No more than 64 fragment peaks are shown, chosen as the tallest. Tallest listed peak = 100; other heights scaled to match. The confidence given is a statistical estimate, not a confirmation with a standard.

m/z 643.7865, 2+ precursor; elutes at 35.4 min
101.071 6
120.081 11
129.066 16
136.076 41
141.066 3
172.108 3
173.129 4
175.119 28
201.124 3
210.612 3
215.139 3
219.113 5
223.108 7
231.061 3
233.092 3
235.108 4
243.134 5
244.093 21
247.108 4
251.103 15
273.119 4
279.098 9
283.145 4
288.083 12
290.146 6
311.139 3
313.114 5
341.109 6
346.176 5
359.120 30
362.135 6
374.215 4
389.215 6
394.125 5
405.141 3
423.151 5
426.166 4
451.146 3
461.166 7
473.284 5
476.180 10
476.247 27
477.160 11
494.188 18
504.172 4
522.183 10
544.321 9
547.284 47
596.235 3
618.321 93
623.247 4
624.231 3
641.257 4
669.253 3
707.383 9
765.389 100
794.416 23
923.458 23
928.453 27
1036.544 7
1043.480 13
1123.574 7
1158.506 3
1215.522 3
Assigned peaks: [(101.07, "a2+"), (120.08, "imm F"), (129.07, "b2+"), (136.08, "imm Y"), (175.12, "y1+"), (219.11, "internal FA"), (231.06, "internal DD"), (244.09, "b3+"), (251.10, "internal DY-CO"), (273.12, "y2-NH3+"), (279.10, "internal DY"), (283.15, "internal YF-CO"), (288.08, "internal GDD"), (290.15, "y2+"), (311.14, "internal YF"), (341.11, "b4-H2O+"), (359.12, "b4+"), (389.22, "y3+"), (394.13, "internal DDY"), (426.17, "internal DYF"), (451.15, "internal GDDY"), (476.25, "y4+"), (494.19, "a5+"), (504.17, "b5-H2O+"), (522.18, "b5+"), (547.28, "y5+"), (618.32, "y6+"), (641.26, "a6+"), (669.25, "b6+"), (765.39, "y7+"), (928.45, "y8+"), (1043.48, "y9+"), (1158.51, "y10+"), (1215.52, "y11+")]
What it could be:
#1 AGDDYFAASVDR | very high
Molecular formula: C55H79N15O21
Monoisotopic mass: 1285.5575 Da
Precursor mass error: +0.7 ppm
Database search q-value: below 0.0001
Source protein: Flagellin (fliC, Q0JYN2)
Precursor neutral mass: 1285.558 Da
Residues the ladder does not order: none

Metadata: organism=Cupriavidus necator H16. The digesting enzyme was trypsin. Acquisition details: instrument Q Exactive HF, fragmentation HCD.